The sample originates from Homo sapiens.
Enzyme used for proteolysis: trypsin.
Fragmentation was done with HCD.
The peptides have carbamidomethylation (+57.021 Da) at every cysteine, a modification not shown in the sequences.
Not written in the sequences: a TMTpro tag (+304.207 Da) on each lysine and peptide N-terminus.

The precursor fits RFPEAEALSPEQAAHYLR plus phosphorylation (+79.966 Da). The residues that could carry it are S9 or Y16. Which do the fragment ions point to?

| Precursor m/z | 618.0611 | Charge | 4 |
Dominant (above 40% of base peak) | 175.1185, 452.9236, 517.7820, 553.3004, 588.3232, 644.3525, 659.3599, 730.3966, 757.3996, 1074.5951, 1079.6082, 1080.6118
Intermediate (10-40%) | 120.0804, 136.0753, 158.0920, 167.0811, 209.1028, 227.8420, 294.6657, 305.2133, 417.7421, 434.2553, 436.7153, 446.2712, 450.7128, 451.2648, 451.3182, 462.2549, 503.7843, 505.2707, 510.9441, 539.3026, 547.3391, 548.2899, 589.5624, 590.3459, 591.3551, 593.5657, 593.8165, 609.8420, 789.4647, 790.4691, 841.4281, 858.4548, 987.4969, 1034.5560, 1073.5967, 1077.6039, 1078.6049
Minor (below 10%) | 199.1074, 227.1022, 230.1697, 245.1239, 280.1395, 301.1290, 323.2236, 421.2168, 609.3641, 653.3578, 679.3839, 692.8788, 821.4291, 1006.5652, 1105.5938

The modification must be on S9, not on Y16, to fit y4 at 588.3232, y5 at 659.3599 and y6 at 730.3966. The location is S9: RFPEAEALS[Phospho]PEQAAHYLR.

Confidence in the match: high
Assignments: imm. F 120.0804, imm. Y 136.0753, y1-NH3 158.0920, y1 175.1185, PE-CO internal 199.1074, AH internal 209.1028, PE internal 227.1022, AAH internal 280.1395, y4^2+ 294.6657, HY internal 301.1290, whole tag 305.2133, b4^2+ 417.7421, y7-NH3^2+ 421.2168, y3 451.2648, b6^2+ 517.7820, b7^2+ 553.3004, y4 588.3232, b2-NH3 591.3551, p-H3PO4^4+ 593.5657, p-H3PO4^4+ isotope 593.8165, b8^2+ 609.8420, b9-H3PO4^2+ 644.3525, y5 659.3599, b10-H3PO4^2+ 692.8788, y6 730.3966, b11-H3PO4^2+ 757.3996, b12-H3PO4^2+ 821.4291, y7-NH3 841.4281, y7 858.4548, y8 987.4969, a6 1006.5652, b6 1034.5560, a7 1077.6039, b7 1105.5938